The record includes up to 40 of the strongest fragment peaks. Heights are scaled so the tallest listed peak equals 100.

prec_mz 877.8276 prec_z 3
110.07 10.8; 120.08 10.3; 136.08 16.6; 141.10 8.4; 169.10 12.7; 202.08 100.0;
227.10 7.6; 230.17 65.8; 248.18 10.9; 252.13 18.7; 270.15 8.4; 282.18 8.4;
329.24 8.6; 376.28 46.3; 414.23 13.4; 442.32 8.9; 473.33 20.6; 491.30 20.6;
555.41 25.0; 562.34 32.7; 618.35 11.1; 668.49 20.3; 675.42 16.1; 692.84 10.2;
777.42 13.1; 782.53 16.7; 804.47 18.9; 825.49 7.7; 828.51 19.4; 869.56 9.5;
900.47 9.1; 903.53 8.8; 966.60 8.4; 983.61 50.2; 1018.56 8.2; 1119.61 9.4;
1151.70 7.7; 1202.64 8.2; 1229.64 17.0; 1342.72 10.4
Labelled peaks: 376.28: y1; 491.30: y2; 562.34: y3; 675.42: y4; 804.47: y5; 903.53: y6; 1018.56: y7; 1119.61: y8; 329.24: b1; 442.32: b2; 555.41: b3; 668.49: b4; 782.53: b5; 869.56: b6; 983.61: b7; 1151.70: b9; 1202.64: y9-CH4SO; 141.10: int. PA-CO; 169.10: int. PA; 252.13: int. PAT-H2O; 270.15: int. PAT; 230.17: cleaved tag
Assignment: [+229.1629]-VILINSNPATIM[+15.9949]TDVEIADK[+229.1629] (confidence 0.99)
Modifications: a TMT 6/10/11-plex tag on the N-terminus, oxidation on M12 and a TMT 6/10/11-plex tag on K20; Formula: C110[13C]8H201N25[15N]2O37S; Intensity explained: 59%; Bonds covered: 16 of 19; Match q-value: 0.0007

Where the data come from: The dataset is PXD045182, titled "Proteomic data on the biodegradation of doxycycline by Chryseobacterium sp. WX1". Species: Chryseobacterium sp. P567. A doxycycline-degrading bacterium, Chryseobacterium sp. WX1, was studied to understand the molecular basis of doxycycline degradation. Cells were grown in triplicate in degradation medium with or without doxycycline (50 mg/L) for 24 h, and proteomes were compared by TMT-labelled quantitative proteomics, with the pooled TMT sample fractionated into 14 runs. Recorded for this sample: strain: WX1; material: cells; time: 24 h; medium: doxycycline degradation medium. Proteins were cut into peptides with trypsin. Spectra were recorded on Orbitrap Exploris 480 using HCD fragmentation.